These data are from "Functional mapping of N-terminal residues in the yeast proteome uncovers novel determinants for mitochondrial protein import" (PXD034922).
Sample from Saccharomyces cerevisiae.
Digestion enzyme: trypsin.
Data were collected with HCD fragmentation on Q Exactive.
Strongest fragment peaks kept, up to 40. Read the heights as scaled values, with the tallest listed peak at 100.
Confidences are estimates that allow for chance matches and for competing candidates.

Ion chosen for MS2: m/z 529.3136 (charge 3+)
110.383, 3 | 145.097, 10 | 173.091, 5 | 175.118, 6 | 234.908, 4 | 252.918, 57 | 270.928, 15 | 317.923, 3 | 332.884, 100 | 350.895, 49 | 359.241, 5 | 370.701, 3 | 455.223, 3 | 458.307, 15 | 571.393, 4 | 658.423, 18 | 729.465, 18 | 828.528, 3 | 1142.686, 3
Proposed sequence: TASAIAATAVASLVLAR [99%]
Formula: C69H124N20O22
Precursor error: -0.6 ppm
Share of listed intensity explained: 27%
Cleavages seen: 9 of 16
Measured neutral mass: 1584.919 Da
Marked peaks:
* 729.465 = y7
* 658.423 = y6
* 458.307 = y4
* 145.097 = a2
* 175.118 = y1
* 359.241 = y3
* 173.091 = b2
* 571.393 = y5
* 828.528 = y8
* 1142.686 = y12